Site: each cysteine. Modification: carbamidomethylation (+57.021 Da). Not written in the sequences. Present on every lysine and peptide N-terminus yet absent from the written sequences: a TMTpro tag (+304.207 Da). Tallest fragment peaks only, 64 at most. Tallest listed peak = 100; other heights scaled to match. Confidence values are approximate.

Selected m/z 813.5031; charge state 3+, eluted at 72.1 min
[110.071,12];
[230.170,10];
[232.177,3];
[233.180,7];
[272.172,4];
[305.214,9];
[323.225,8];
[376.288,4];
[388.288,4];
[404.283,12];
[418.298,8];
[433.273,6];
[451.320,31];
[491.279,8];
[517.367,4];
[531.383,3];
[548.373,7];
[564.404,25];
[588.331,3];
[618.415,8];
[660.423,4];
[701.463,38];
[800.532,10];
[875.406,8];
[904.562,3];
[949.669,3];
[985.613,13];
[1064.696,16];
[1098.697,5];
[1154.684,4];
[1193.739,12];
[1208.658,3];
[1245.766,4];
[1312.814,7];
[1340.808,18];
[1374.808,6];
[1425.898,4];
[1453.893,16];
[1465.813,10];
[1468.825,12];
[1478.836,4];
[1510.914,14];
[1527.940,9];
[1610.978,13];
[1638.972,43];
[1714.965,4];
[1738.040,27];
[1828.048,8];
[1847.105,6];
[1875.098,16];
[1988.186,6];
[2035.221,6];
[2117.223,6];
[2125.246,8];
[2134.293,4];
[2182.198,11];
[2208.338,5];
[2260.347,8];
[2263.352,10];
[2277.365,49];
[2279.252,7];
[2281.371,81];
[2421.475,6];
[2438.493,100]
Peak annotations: [(110.071, "H immonium"), (305.214, "cleaved tag"), (376.288, "a1"), (404.283, "b1"), (451.320, "y1"), (517.367, "b2"), (564.404, "y2"), (701.463, "y3"), (800.532, "y4"), (949.669, "b3"), (985.613, "y6"), (1064.696, "b4"), (1098.697, "y7"), (1193.739, "b5"), (1245.766, "y8"), (1312.814, "a6"), (1340.808, "b6"), (1374.808, "y9"), (1425.898, "a7"), (1453.893, "b7"), (1510.914, "b8"), (1610.978, "a9"), (1638.972, "b9"), (1738.040, "b10"), (1847.105, "a11"), (1875.098, "b11"), (1988.186, "b12"), (2035.221, "y12"), (2438.493, "parent")]
Leading candidate: VLKDEFLGQVHLK (99%)
Modifications: only the fixed ones
Formula: C95[13C]21H191N21[15N]6O28
Error: -0.2 ppm
Intensity explained: 58%
Bond coverage: 12 of 12
Species: Rattus norvegicus

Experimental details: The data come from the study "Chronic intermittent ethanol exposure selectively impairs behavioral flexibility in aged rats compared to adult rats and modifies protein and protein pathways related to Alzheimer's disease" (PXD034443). Source organism: Rattus norvegicus. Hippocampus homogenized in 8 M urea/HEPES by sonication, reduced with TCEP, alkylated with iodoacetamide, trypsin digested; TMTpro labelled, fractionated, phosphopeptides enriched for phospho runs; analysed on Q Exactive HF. Sample conditions: material: hippocampus; time: aged (70 weeks old at start); tmt mix: ethanol gavage and water gavage rats; fraction: 16. Digestion enzyme: trypsin. Spectrometer: Q Exactive HF.